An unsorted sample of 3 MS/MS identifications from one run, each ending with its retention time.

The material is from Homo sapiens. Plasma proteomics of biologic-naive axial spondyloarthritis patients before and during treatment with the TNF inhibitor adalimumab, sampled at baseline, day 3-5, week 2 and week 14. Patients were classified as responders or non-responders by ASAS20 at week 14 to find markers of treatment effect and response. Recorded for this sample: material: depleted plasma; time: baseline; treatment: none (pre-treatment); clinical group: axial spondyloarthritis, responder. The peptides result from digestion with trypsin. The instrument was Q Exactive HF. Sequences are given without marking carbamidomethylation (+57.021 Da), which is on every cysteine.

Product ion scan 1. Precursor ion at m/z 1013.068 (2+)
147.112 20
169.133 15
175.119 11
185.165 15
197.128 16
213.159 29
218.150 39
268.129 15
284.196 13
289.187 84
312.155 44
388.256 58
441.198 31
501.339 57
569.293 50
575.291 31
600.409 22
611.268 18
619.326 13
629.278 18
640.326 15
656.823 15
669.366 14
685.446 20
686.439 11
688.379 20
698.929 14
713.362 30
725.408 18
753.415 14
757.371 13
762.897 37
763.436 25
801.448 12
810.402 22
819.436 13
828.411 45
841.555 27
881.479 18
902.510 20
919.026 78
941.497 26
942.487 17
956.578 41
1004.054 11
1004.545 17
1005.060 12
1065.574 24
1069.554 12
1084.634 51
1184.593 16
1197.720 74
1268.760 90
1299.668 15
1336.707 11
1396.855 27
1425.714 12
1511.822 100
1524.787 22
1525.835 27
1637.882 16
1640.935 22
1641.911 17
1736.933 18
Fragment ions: y1 at 147.112, y2 at 218.150, y3 at 289.187, y4 at 388.256, y5 at 501.339, y6 at 600.409, y8 at 841.555, y9 at 956.578, y10 at 1084.634, y11 at 1197.720, y12 at 1268.760, y13 at 1396.855, y13²⁺ at 698.929, y15 at 1640.935, y17²⁺ at 919.026, b6 at 629.278, b7 at 757.371, b8 at 828.411, b9 at 941.497, b10 at 1069.554, b11 at 1184.593, b12²⁺ at 656.823, b13 at 1425.714, b13²⁺ at 713.362, b14 at 1524.787, b14²⁺ at 762.897, b15 at 1637.882, b15²⁺ at 819.436, b16 at 1736.933, b3-H2O at 268.129, b6-H2O at 611.268, b8-H2O at 810.402, precursor-H2O²⁺ at 1004.054, precursor-NH3²⁺ at 1004.545, int(PV-CO) at 169.133, int(LV-CO) at 185.165, int(PV) at 197.128, int(LV) at 213.159, int(LVA) at 284.196, int(PVD) at 312.155, int(PVDE) at 441.198, int(PVDEK) at 569.293, int(PVDEKA) at 640.326
Plausible peptides:
- TSPVDEKALQDQLVLVAAK [very high]
tR = 68.6 min

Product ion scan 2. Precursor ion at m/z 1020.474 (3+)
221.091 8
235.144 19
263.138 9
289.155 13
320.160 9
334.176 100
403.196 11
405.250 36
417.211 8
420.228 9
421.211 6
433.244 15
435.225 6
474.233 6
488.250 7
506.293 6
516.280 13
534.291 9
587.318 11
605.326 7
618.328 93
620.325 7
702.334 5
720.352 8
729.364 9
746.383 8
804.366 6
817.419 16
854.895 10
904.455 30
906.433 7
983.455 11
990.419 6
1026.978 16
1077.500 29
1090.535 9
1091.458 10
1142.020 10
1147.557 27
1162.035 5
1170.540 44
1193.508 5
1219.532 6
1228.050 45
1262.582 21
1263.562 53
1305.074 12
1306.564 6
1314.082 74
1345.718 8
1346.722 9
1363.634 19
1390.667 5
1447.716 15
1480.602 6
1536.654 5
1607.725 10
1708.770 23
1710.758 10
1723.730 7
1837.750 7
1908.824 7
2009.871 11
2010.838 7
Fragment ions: y3 at 420.228, y5 at 618.328, y6 at 746.383, y7 at 817.419, y8 at 904.455, y9 at 1090.535, y10 at 1147.557, y11 at 1262.582, y12 at 1390.667, y13 at 1447.716, y14 at 1607.725, y14²⁺ at 804.366, y15 at 1708.770, y15²⁺ at 854.895, y18²⁺ at 983.455, y19²⁺ at 1026.978, y20²⁺ at 1077.500, y21²⁺ at 1142.020, y22²⁺ at 1170.540, y23²⁺ at 1228.050, y24²⁺ at 1263.562, y25²⁺ at 1314.082, y26²⁺ at 1363.634, b3 at 334.176, b4 at 433.244, b5 at 534.291, b6 at 605.326, b7 at 720.352, y3-NH3 at 403.196, y6-NH3 at 729.364, y22-NH3²⁺ at 1162.035, y23-NH3²⁺ at 1219.532, y25-H2O²⁺ at 1305.074, b5-H2O at 516.280, b6-H2O at 587.318, b7-H2O at 702.334, a4 at 405.250, a5 at 506.293, int(GY) at 221.091, int(YV-CO) at 235.144, int(YV) at 263.138, int(GYV) at 320.160, int(GYVT) at 421.211, int(YVTA) at 435.225
Plausible peptides:
- LGYVTADGETSGSITCGKDGWSAQPTCIK [very high]
tR = 57.0 min

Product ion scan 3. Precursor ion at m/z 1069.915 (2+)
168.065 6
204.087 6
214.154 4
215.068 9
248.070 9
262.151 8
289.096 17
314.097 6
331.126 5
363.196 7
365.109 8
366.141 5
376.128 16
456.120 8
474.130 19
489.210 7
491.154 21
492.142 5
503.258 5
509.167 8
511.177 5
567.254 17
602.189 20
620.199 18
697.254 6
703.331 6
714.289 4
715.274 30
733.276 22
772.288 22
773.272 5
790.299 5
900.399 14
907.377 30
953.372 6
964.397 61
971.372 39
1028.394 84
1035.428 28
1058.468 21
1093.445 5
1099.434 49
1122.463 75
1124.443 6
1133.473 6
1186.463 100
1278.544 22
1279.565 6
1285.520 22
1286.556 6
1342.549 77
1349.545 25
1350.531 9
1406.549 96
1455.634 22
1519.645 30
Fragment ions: y2 at 262.151, y3 at 363.196, y5 at 567.254, y6 at 714.289, y8 at 971.372, y9 at 1028.394, y10 at 1099.434, y11 at 1186.463, y12 at 1349.545, y13 at 1406.549, y14 at 1519.645, b4 at 492.142, b5 at 620.199, b6 at 733.276, b7 at 790.299, b8 at 953.372, y5-CH4SO at 503.258, y6-NH3 at 697.254, y8-CH4SO at 907.377, y9-CH4SO at 964.397, y10-CH4SO at 1035.428, y11-CH4SO at 1122.463, y12-CH4SO at 1285.520, y13-CH4SO at 1342.549, y14-CH4SO at 1455.634, b3-H2O at 314.097, b4-H2O at 474.130, b5-H2O at 602.189, b6-H2O at 715.274, b7-H2O at 772.288, b7-NH3 at 773.272, int(SC) at 248.070, int(CQ) at 289.096, int(SCQ) at 376.128, int(SCQL) at 489.210, int(DSCQ) at 491.154
Plausible peptides:
- EDSCQLGYSAGPCM[Oxidation]GM[Oxidation]TSR [very high]
tR = 34.9 min